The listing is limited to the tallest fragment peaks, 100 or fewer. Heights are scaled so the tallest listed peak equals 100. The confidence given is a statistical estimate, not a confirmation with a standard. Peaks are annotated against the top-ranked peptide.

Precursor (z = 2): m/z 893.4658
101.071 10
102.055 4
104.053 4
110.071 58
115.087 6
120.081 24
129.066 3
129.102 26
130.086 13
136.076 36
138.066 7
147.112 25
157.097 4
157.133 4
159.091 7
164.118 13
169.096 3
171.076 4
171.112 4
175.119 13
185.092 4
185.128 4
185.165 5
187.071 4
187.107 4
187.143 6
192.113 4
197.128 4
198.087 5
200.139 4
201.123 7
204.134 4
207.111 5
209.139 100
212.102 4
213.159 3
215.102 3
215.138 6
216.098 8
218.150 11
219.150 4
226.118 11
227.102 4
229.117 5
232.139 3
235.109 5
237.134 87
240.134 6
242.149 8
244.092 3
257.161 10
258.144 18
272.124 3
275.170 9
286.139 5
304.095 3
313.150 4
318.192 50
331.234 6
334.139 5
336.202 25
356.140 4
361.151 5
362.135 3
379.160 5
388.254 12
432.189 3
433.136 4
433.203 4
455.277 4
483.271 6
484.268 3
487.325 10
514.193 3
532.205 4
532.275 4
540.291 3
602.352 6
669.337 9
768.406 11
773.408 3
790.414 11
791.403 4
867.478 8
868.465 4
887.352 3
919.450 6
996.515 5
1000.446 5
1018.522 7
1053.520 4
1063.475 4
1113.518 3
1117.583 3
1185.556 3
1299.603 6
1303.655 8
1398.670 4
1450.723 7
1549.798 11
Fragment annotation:
147.11 → y1+
275.17 → y2+
388.25 → y3+
487.33 → y4+
602.35 → y5+
790.41 → y7+
919.45 → y8+
1018.52 → y9+
1117.58 → y10+
1303.66 → y12+
1450.72 → y13+
1549.80 → y14+
237.13 → b2+
336.20 → b3+
483.27 → b4+
540.29 → b5+
669.34 → b6+
768.41 → b7+
867.48 → b8+
996.52 → b9+
1053.52 → b10+
1299.60 → b12+
1398.67 → b13+
129.10 → y1-H2O+
130.09 → y1-NH3+
257.16 → y2-H2O+
258.14 → y2-NH3+
318.19 → b3-H2O+
209.14 → a2+
455.28 → a4+
185.17 → int. VL-CO
187.07 → int. GE
187.11 → int. DV-CO
201.12 → int. EV-CO
213.16 → int. VL
215.10 → int. DV
229.12 → int. EV
242.15 → int. LQ
286.14 → int. GEV
304.10 → int. GMD
334.14 → int. FGE
433.14 → int. EGMD
101.07 → imm(Q)
102.06 → imm(E)
104.05 → imm(M)
110.07 → imm(H)
120.08 → imm(F)
Suggested sequence: HVVFGEVVEGMDVLQK
Estimated confidence: 0.99
Competing matches: none
Mods: none
Chemical formula: C80H128N20O24S
Calculated mass: 1784.9131 Da
Precursor mass error: +2.2 ppm
Share of listed intensity explained: 70%
Cleavages seen: 14 of 15
Neutral mass: 1784.917 Da
Residues whose order the peaks leave open: H1-V2

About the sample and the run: The sample originates from Prorocentrum donghaiense. Sample details: material: cells (field phytoplankton); setting: coastal sea, dinoflagellate bloom area; extract: tryptic peptides, high-pH reversed-phase fraction. Enzyme: trypsin. The fragmentation method was HCD, and the measurements were made on Q Exactive HF.